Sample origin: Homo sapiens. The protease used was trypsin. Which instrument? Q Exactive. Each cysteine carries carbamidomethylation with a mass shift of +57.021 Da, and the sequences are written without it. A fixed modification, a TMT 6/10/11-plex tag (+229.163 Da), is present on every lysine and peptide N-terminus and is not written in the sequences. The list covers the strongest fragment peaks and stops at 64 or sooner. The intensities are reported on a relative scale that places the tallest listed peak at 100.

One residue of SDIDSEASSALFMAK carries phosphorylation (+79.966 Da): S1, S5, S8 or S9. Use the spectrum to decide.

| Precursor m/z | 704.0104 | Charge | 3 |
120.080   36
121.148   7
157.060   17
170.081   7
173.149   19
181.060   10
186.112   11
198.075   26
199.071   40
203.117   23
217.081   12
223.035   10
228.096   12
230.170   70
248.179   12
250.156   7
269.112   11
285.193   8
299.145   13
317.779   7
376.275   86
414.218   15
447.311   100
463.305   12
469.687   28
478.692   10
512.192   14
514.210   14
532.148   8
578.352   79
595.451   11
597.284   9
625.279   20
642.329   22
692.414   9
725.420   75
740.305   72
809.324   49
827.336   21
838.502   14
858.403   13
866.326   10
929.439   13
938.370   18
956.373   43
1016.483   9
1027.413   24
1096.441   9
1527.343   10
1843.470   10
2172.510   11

Ion evidence (b2 at 512.192, b3 at 625.279 and b4 at 740.305) fits S1, not S5. Judged by b4 at 740.305, b6 at 956.373 and b7 at 1027.413, the fit is to S1 and not to S8. Compatible with b4 at 740.305, b6 at 956.373 and b7 at 1027.413: S1. Not compatible: S9. The modification sits at S1, so the peptide is S(ph)DIDSEASSALFMAK.

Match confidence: 0.99
Assigned peaks: 120.080 = F immonium; 199.071 = int(SE-H2O); 217.081 = int(SE); 230.170 = cleaved tag; 376.275 = y1; 414.218 = b2-H3PO4; 447.311 = y2; 512.192 = b2; 578.352 = y3; 597.284 = a3; 625.279 = b3; 642.329 = b4-H3PO4; 725.420 = y4; 740.305 = b4; 809.324 = b5-H2O; 827.336 = b5; 838.502 = y5; 858.403 = b6-H3PO4; 929.439 = b7-H3PO4; 938.370 = b6-H2O; 956.373 = b6; 1027.413 = b7; 1096.441 = b8-H2O